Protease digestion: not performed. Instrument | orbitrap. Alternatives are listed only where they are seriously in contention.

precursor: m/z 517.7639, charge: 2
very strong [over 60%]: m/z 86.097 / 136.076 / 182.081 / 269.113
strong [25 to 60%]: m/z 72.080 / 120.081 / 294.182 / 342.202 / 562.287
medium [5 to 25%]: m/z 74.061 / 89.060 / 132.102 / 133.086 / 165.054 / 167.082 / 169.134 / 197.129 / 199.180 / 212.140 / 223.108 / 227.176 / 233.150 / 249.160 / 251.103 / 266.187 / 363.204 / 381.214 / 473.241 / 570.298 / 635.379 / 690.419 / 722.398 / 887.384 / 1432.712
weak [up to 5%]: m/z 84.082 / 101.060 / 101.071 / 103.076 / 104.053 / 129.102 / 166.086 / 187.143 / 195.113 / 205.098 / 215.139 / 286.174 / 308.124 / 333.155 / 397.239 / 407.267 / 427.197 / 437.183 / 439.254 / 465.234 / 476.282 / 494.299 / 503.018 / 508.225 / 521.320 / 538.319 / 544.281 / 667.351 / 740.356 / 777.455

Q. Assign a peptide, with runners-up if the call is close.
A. LLDMPPVSY
How sure: 99%
Alternatives: none found

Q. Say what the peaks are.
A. 182.08 is y1 +Y, 269.11 is y2 +S, 465.23 is y4 +PV, 562.29 is y5 +P, 227.18 is b2 +LL, 342.20 is b3 +D, 473.24 is b4 +M, 570.30 is b5 +P, 667.35 is b6 +P, 251.10 is y2-H2O, 544.28 is y5-H2O, 199.18 is a2, 169.13 is PV-CO internal, 195.11 is PP internal, 197.13 is PV internal, 294.18 is PPV internal, 381.21 is PPVS internal, 72.08 is immonium V, 86.10 is immonium L/I, 104.05 is immonium M, 136.08 is immonium Y

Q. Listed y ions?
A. y1, y2, y4 and y5.

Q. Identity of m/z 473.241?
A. The peak at m/z 473.241 belongs to b4, i.e. the first 4 residues (LLDM), charge 1+.

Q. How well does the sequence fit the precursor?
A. The deviation from the calculated m/z of 517.7650 is -2.1 ppm.

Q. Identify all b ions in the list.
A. b2, b3, b4, b5 and b6.